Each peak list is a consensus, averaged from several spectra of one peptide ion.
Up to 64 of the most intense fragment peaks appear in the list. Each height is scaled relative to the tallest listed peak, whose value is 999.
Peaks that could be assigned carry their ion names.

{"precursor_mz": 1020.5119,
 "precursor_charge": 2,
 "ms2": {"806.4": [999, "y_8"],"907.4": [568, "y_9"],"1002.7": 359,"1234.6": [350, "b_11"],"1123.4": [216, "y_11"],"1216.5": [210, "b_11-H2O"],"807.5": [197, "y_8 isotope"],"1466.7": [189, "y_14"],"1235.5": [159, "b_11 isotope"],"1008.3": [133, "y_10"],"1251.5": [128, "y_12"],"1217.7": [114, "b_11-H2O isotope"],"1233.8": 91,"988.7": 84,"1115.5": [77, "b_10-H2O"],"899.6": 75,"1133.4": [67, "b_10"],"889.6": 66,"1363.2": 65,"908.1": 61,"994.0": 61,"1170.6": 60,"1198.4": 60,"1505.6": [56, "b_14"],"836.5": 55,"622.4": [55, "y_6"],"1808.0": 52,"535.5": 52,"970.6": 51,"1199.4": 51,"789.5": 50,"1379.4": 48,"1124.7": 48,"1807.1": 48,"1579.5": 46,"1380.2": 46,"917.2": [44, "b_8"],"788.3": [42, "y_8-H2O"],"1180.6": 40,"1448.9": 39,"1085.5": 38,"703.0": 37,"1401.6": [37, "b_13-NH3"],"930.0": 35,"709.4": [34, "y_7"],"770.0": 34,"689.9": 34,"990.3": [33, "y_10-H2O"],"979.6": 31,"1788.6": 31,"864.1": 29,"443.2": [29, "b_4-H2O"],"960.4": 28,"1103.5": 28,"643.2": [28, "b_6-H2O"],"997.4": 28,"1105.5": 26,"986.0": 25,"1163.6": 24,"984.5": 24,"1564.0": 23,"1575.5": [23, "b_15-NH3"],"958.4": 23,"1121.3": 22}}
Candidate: LLSM(ox)LSQQDTTPSSSTLSK
Estimated probability: 99%
Calculated mass: 2039.0093 Da
Intensity explained: 64%
Order taken from the database: L1-L5, S6-Q7, S15-K19

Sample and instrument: The analysed material came from Schizosaccharomyces pombe. Ion dissociation was performed by CID. Fragments were measured at unit resolution, so match them within 0.5 m/z.